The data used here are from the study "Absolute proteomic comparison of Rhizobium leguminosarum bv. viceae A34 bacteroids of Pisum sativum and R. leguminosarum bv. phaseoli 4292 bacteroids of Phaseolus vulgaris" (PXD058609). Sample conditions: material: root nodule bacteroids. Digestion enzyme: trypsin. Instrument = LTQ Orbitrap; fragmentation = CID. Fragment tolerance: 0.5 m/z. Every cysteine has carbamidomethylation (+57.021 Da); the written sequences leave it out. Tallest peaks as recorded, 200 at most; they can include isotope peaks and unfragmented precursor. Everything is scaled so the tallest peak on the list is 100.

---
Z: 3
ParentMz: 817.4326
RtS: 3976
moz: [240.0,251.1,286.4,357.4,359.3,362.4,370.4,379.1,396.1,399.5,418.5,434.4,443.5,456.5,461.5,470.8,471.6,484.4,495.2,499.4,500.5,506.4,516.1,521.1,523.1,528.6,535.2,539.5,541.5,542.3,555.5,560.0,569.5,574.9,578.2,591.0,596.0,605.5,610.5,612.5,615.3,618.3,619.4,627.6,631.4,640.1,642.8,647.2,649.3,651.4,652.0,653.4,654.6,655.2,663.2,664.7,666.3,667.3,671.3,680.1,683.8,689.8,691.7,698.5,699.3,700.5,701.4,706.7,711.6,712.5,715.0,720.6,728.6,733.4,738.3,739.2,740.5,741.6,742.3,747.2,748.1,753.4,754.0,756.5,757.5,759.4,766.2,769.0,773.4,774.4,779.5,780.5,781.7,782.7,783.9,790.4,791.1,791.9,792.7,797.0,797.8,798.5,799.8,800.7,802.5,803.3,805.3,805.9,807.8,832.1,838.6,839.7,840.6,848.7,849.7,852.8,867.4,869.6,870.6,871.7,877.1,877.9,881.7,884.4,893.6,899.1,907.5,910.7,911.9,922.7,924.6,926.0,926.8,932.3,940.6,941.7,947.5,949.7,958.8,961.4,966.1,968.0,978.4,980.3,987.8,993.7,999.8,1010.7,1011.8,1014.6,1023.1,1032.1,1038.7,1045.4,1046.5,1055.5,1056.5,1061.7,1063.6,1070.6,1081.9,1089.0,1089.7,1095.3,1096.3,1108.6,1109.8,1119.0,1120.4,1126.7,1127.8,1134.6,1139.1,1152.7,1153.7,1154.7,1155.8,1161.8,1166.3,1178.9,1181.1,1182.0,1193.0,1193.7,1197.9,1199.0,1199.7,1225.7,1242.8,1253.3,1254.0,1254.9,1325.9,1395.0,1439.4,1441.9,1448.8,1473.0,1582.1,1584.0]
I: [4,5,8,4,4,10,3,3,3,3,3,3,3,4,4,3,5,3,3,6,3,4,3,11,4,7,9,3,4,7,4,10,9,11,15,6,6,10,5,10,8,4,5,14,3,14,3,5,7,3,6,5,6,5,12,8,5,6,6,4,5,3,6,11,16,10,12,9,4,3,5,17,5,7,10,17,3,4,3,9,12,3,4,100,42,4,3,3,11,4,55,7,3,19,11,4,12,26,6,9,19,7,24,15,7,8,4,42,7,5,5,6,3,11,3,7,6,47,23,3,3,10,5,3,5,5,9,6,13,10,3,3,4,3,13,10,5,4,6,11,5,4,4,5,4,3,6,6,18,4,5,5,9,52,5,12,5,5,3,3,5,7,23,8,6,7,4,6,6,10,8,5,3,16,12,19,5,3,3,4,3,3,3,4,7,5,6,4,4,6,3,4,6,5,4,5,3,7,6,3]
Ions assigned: y3 (362.4), y5 (612.5), y6 (699.3), y7 (756.5), y8 (869.6), y9 (940.6), y11 (1126.7), y14(2+) (698.5), y24(3+) (779.5), b11 (1055.5), b12 (1154.7), b12(2+) (578.2), b13(2+) (627.6), b14(2+) (663.2), b15(2+) (720.6), b17(2+) (791.9), b22(2+) (1045.4), b24(2+) (1152.7), y11-18 (1108.6), y7 13C (757.5), y8 13C (870.6), y9 13C (941.7), b11 13C (1056.5), y11-18 13C (1109.8), y11 13C (1127.8), b12 13C (1155.8)
ID: DSAAQLRANGAVVADAALGSIHSQK
Posterior probability: 0.99
Modifications: none
Chemical formula: C102H172N34O36
Observed mass: 2449.276 Da
Residues whose order the peaks leave open: S2-A11, I21-H22, S23-Q24